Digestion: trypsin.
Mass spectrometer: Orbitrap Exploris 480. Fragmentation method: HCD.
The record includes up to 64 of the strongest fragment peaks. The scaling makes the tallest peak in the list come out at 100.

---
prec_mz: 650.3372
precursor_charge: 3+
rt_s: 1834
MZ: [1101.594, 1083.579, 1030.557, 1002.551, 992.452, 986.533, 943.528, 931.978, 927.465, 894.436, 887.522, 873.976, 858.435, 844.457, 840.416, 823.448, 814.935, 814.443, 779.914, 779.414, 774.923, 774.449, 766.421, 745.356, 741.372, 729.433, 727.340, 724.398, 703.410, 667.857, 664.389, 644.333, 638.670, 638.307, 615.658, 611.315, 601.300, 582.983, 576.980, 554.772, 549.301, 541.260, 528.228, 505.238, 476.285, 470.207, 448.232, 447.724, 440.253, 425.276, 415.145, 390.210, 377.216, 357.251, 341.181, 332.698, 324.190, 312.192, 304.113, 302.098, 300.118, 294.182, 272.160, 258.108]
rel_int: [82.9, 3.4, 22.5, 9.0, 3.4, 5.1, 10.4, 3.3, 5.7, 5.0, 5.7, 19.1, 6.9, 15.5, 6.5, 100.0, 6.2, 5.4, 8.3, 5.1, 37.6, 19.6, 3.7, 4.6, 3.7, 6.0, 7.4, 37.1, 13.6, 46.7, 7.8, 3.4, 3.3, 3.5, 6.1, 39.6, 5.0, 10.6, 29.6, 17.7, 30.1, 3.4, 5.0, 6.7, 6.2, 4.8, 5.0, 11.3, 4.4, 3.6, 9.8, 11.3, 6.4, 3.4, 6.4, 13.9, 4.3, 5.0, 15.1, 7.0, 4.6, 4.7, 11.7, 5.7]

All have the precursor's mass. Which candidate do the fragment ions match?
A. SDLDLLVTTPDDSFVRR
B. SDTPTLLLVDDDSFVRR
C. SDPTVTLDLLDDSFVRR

Option B. b and y ions that find a matching peak: 7 for A, 15 for B and 9 for C.

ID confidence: 99%
Assignments: 294.182 [int. PTL-H2O]; 304.113 [b3]; 312.192 [int. PTL]; 332.698 [y5++]; 390.210 [y6++]; 425.276 [int. PTLL]; 447.724 [y7++]; 505.238 [y8++]; 549.301 [y14+++]; 554.772 [y9++]; 582.983 [y15+++]; 611.315 [y10++]; 644.333 [parent-H2O+++]; 664.389 [y5]; 667.857 [y11++]; 724.398 [y12++]; 774.923 [y13++]; 779.414 [y6]; 814.443 [y14-H2O++]; 814.935 [y14-NH3++]; 823.448 [y14++]; 873.976 [y15++]; 894.436 [y7]